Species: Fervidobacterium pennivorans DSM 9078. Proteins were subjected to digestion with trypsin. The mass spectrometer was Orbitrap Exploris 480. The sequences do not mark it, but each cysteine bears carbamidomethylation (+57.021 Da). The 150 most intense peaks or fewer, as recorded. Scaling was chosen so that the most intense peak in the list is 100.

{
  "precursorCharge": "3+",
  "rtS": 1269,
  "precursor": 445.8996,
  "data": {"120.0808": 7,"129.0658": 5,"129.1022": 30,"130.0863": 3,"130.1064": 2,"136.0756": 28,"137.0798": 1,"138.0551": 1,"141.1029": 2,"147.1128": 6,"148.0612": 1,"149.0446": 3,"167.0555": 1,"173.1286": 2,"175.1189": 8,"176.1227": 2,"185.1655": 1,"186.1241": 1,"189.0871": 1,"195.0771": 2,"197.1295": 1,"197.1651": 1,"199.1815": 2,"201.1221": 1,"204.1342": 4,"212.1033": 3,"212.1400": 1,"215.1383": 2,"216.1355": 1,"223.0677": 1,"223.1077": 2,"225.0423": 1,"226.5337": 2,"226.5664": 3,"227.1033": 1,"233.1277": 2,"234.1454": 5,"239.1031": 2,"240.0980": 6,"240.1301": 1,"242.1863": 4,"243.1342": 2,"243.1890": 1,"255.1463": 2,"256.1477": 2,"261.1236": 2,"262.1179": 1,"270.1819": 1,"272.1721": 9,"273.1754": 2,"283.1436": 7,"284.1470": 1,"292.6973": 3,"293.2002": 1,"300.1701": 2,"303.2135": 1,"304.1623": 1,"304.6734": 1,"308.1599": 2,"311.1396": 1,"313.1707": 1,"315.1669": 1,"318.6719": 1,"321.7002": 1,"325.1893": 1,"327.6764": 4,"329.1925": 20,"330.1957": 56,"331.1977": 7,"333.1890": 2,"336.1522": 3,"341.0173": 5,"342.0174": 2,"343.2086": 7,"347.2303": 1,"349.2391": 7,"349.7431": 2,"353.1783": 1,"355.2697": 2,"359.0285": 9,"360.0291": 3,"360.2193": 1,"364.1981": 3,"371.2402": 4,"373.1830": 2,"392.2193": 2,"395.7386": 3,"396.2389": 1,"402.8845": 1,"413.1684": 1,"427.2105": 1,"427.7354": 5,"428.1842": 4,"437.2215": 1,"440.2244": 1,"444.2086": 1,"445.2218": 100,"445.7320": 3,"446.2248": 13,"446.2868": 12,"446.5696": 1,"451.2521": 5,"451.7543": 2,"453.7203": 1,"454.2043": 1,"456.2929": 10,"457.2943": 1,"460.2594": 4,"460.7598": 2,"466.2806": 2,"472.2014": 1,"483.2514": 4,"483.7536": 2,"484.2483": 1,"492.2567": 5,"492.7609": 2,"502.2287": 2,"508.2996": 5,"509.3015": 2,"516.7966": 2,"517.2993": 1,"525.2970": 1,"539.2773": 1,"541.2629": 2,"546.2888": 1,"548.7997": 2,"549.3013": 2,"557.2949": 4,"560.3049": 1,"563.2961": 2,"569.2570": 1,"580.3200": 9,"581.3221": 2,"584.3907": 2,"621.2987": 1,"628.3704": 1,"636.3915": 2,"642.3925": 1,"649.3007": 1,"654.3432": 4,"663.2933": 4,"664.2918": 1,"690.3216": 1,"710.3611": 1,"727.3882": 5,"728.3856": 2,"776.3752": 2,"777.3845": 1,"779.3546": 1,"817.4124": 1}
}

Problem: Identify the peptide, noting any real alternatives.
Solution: [Gln->pyro-Glu]-QQIEAM[Oxidation]KHVPR (99%)

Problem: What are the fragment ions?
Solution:
272.1721 → y2
175.1189 → y1
240.0980 → b2
508.2996 → y4
427.7354 → y7 2+
492.2567 → y8 2+
460.2594 → y8-CH4SO 2+
483.2514 → y8-H2O 2+
371.2402 → y3
395.7386 → y7-CH4SO 2+
212.1033 → a2
336.1522 → b3-NH3
548.7997 → y9 2+
492.7609 → y8 2+ M+1
460.7598 → y8-CH4SO 2+ M+1
273.1754 → y2 M+1
176.1227 → y1 M+1
636.3915 → y5
483.7536 → y8-H2O 2+ M+1
549.3013 → y9 2+ M+1
509.3015 → y4 M+1
255.1463 → y2-NH3
392.2193 → y6 2+
396.2389 → y7-CH4SO 2+ M+1
186.1241 → y3 2+
360.2193 → y6-CH4SO 2+
325.1893 → a3
440.2244 → prec-NH3 3+
353.1783 → b3

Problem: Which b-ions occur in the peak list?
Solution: b2 and b3.

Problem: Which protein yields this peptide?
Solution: Pyruvate synthase subunit PorA (Ferpe_1201, H9UCP6), residues 224 to 234.

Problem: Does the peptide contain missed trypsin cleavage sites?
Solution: After K7; 1 in total.